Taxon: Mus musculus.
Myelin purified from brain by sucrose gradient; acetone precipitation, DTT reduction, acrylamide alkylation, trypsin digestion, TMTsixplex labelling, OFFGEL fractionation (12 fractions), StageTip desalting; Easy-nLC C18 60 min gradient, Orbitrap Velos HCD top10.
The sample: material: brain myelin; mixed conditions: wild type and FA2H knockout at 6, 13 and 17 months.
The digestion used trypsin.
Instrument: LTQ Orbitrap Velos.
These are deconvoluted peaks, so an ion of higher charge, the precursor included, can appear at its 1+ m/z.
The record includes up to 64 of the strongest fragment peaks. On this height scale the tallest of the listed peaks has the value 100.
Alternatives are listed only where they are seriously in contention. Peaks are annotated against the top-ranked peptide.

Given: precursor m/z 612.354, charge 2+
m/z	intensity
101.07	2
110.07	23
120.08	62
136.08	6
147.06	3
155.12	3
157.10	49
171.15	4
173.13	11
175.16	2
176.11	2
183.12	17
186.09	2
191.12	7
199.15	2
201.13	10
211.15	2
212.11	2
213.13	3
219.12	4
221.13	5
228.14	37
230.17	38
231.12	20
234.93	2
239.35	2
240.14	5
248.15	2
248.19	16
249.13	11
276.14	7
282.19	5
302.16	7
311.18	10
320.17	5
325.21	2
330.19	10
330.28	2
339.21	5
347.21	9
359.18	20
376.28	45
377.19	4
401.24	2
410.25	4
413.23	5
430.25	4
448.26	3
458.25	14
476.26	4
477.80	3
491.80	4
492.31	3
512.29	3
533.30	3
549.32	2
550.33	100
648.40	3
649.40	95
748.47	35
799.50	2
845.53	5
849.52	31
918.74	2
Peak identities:
y1 376.28
y2 550.33
y3 649.40
y4 748.47
y5 849.52
b2 157.10
b3 228.14
b5 476.26
y2-NH3 533.30
b5-H2O 458.25
a5 448.26
int. VV-CO 171.15
int. TV-CO 173.13
int. TV-H2O 183.12
int. AF-CO 191.12
int. VV 199.15
int. TV 201.13
int. AF 219.12
int. FT-CO 221.13
int. FT-H2O 231.12
int. FT 249.13
int. GAF 276.14
int. AFT-H2O 302.16
int. AFT 320.17
int. GAFT 377.19
imm. F 120.08
cleaved tag 230.17
First choice: VGAFTVVC(+71.04)K(+229.16) (secure, 99%)
Mods: propionamide on C8 and a TMT 6/10/11-plex tag on K9; Elemental formula: C53[13C]4H95N12[15N]O14S; Calculated mass: 1222.6947 Da; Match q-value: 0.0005; Protein's organism: Mus musculus; Observed mass: 1222.693 Da; Stretches of unproven order: V1-G2